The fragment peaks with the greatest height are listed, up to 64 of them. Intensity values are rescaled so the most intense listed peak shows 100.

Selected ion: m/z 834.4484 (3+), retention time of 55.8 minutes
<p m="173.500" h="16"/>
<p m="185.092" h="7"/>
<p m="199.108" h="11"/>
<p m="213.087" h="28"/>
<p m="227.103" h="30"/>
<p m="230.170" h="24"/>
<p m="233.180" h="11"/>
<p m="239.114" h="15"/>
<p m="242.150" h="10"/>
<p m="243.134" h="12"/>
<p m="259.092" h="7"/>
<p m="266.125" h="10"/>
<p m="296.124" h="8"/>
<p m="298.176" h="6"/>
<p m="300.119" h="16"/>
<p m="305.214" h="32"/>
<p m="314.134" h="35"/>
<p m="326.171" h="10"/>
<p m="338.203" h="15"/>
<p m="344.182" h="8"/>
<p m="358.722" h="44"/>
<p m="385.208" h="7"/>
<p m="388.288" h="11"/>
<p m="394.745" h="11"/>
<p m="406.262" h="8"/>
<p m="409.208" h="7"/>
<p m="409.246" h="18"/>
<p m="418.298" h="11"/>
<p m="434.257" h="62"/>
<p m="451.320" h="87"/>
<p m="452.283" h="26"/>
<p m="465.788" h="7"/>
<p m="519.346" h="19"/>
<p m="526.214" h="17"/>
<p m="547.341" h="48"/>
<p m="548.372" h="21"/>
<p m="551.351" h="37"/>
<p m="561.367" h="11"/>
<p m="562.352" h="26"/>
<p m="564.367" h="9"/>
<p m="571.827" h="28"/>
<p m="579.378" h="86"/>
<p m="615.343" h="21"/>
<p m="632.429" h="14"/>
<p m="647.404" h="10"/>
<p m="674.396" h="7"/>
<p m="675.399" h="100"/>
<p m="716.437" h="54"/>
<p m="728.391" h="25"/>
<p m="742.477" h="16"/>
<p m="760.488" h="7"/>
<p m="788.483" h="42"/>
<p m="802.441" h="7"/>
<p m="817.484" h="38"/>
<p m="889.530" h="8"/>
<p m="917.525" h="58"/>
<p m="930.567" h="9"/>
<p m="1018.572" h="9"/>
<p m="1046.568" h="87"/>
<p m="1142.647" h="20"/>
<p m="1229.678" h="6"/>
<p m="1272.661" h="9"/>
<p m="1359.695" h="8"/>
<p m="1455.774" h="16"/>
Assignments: 451.320: y1, 579.378: y2, 716.437: y3, 358.722: y3++, 817.484: y4, 409.246: y4++, 930.567: y5, 465.788: y5++, 1142.647: y7, 571.827: y7++, 1229.678: y8, 615.343: y8++, 1455.774: y10, 728.391: y10++, 434.257: b1, 547.341: b2, 675.399: b3, 788.483: b4, 917.525: b5, 1046.568: b6, 1272.661: b8, 1359.695: b9, 561.367: y2-H2O, 562.352: y2-NH3, 406.262: a1, 519.346: a2, 647.404: a3, 760.488: a4, 889.530: a5, 1018.572: a6, 185.092: int SP, 199.108: int EP-CO, 213.087: int PD, 227.103: int EP, 239.114: int TH, 242.150: int LQ, 243.134: int LE, 259.092: int EE, 266.125: int HQ, 296.124: int PES-H2O, 300.119: int SPD, 314.134: int PES, 326.171: int PDI, 526.214: int PESPD, 305.214: intact tag
Candidate: [TMTpro]-ELQLEEPESPDITHQK[TMTpro], 0.99
Elemental formula: C97[13C]14H179N23[15N]4O37
Calculated mass: 2500.3306 Da
Mass error: -2.9 ppm
Share of listed intensity explained: 82%
Cleavages seen: 13 of 15
Protein: Trafficking kinesin protein 1 (Trak1, A0A8I6AI05)
Species: Rattus norvegicus
Observed mass: 2500.323 Da

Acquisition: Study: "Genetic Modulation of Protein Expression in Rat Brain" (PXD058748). Origin (species): Rattus norvegicus. Experimental condition: material: whole brain. Protease used: trypsin. Acquisition: HCD on Orbitrap Fusion.